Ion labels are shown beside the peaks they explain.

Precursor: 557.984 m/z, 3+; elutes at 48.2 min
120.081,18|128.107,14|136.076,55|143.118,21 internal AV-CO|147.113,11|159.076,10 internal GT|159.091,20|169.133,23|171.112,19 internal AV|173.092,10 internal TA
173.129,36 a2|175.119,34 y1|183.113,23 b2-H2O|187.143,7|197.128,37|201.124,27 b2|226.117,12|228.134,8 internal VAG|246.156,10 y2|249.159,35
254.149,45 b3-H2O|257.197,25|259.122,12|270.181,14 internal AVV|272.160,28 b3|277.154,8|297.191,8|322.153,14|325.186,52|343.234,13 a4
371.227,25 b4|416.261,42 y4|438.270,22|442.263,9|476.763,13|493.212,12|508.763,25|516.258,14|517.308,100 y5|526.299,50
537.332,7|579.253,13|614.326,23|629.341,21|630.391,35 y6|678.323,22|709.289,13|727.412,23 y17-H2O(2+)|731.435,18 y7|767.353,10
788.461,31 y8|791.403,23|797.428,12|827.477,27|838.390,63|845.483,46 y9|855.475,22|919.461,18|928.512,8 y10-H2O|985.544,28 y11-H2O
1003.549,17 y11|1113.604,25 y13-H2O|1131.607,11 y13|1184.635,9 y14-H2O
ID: VTAVVAGAGTGGTITGIAR [99%]
Mods: none | Calculated monoisotopic mass: 1670.9315 Da | Explained intensity: 48% | Backbone bonds with an ion: 13 of 18 | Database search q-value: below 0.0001 | From protein: Cystathionine beta-synthase (SMACR_09602, A0A8S8ZJL7) | Residues: 188-206 | Species: Sordaria macrospora | Measured neutral mass: 1670.930 Da | Order taken from the database: V1-T2, V5-A6, G7-A8, G9-T10, G16-I17

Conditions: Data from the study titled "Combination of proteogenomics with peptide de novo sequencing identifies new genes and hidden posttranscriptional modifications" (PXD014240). The sample under study is from Sordaria macrospora. The sample: strain: R19027 (wild type); genotype: wild type; genome: PRJNA391581; material: mycelium; time: 7 days; medium: BMM liquid medium; method: trypsin digestion, pH 8. Proteins were digested with trypsin.